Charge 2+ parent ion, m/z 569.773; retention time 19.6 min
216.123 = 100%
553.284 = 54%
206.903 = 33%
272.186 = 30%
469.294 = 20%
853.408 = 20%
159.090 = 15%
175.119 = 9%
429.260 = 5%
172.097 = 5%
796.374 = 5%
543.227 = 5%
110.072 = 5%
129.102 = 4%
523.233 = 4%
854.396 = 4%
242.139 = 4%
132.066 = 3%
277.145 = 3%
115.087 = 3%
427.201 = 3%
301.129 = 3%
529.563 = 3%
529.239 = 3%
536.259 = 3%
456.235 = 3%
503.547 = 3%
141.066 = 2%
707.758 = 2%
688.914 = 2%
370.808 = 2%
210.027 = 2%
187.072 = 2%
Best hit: ADVGGWPGHSR - 99%
Matched intensity: 34% | Bonds covered: 6 of 10 | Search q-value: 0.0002 | Protein: Fructose-1,6-bisphosphate aldolase/phosphatase (fbp, Q8U359) | Position in protein: 14-24 | Order not fixed by the main ion series: A1-D2, G5-W6, G8-S10
Explained peaks: [(553.284, "y5"), (853.408, "y8"), (159.090, "imm W"), (175.119, "y1"), (796.374, "y7"), (110.072, "imm H"), (277.145, "y5^2"), (427.201, "y8^2"), (301.129, "internal-GGW"), (536.259, "y5-NH3"), (456.235, "y4"), (187.072, "b2")]

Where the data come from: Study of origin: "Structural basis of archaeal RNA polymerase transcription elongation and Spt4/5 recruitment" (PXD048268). The sample was obtained from Pyrococcus furiosus. Recorded for this sample: strain: HisOnly; material: His-tag affinity eluate from cell lysate; genotype: plasmid expressing 6xHis-tag only; treatment: pulldown bait: His-tag only (control); time: 12 hours growth; medium: half-strength SME with yeast extract, peptone, pyruvate; setting: 95 °C, anaerobic. The digestion used trypsin. Data acquired on Q Exactive HF.